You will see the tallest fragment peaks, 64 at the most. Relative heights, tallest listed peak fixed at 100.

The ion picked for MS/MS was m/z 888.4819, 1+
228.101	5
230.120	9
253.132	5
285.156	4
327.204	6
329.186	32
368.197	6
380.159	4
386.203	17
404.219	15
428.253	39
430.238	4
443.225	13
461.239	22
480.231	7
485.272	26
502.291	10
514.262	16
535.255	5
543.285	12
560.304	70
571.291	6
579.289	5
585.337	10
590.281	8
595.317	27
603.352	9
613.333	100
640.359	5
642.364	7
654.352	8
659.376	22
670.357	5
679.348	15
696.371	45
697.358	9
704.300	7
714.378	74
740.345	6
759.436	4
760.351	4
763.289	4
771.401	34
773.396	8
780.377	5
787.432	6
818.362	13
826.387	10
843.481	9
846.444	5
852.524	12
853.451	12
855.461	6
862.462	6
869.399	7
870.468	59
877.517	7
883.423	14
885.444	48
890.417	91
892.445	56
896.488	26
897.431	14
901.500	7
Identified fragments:
- b2, 230.120
- VGQ internal, 285.156
- QVV internal, 327.204
- b3, 329.186
- y4-H2O, 386.203
- y4, 404.219
- b4, 428.253
- y5-H2O, 443.225
- y5, 461.239
- b5, 485.272
- y6-NH3, 543.285
- y6, 560.304
- a6, 585.337
- b6-H2O, 595.317
- b6, 613.333
- y7-NH3, 642.364
- y7, 659.376
- b7-H2O, 696.371
- b7-NH3, 697.358
- b7, 714.378
- b8, 771.401
- y8, 787.432
- parent-H2O, 870.468
Likeliest peptide: TQVVGQTGV (confident)
PTMs: none; Chemical formula: C37H65N11O14; Calculated mass: 887.4712 Da; Matched intensity: 57%; Bonds covered: 8 of 8; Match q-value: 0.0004; Taxon: Homo sapiens; Precursor neutral mass: 887.475 Da; Residues whose order the peaks leave open: none

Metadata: In terms of species, the sample is from Homo sapiens. The sample: material: pancreatic islets; clinical group: non-diabetic donor; treatment: none (untreated); extract: HLA class I-bound peptides (W6/32 immunoprecipitation). No protease step here; the peptides were measured undigested. The mass spectrometer was timsTOF SCP.